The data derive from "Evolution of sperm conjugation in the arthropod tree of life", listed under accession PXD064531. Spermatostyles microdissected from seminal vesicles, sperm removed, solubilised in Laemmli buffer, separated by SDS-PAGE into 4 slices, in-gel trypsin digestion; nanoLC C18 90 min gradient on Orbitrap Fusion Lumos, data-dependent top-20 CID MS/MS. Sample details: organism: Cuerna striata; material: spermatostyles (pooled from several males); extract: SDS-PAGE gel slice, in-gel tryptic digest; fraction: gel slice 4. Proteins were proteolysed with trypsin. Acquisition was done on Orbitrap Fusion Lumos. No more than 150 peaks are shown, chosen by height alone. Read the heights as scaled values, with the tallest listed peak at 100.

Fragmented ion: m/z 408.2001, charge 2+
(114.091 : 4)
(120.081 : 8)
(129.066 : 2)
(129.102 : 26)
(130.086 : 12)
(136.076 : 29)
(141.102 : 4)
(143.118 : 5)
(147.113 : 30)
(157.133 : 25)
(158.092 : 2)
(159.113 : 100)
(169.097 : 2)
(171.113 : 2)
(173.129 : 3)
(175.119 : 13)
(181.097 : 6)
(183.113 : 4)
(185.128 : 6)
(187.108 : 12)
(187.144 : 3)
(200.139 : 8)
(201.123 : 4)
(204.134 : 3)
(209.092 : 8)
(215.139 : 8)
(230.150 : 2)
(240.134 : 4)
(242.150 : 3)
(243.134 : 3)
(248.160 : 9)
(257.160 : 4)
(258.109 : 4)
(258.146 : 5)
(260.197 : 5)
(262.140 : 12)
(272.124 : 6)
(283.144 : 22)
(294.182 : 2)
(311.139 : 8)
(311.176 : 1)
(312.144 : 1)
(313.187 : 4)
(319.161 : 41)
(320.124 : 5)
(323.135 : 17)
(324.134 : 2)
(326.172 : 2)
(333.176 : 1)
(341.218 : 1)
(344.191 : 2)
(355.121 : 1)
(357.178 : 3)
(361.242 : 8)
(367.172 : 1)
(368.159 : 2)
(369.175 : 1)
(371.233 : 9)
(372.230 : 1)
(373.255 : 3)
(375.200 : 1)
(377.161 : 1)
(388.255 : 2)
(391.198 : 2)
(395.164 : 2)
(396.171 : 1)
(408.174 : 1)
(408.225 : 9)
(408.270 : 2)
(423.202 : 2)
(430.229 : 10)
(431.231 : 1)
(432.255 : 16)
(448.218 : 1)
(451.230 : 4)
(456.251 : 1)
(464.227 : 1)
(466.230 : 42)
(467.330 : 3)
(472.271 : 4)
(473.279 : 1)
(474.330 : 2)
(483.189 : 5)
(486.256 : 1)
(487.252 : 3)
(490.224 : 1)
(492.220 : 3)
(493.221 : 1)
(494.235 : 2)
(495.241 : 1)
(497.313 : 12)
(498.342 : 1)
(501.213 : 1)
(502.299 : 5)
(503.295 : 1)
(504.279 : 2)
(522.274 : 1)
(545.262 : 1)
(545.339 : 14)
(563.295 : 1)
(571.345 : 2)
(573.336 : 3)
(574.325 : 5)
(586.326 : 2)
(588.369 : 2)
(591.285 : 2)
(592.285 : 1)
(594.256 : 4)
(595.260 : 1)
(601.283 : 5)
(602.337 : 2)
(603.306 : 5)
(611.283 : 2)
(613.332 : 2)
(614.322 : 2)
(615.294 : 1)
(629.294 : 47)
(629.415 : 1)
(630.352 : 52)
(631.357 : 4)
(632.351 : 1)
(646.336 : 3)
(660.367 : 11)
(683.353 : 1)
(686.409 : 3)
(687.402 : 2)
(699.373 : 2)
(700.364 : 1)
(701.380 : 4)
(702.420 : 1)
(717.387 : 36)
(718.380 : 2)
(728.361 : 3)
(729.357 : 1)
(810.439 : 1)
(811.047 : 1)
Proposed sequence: SVYFGDK
How sure: confident
Mods: none
Error: -0.6 ppm
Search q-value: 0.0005
Protein: Proteasome subunit beta (g.29147, A0A1B6EJL9)
Neutral mass: 814.386 Da
Order not shown by the fragments: none
Fragment ions:
mz,ion
120.08,immonium F
129.10,y1-H2O+
130.09,y1-NH3+
136.08,immonium Y
147.11,y1+
159.11,a2+
169.10,b2-H2O+
187.11,b2+
262.14,y2+
319.16,y3+
320.12,int(FGD)
368.16,int(YFG)
448.22,y4-H2O+
466.23,y4+
483.19,int(YFGD)
611.28,y5-H2O+
629.29,y5+
728.36,y6+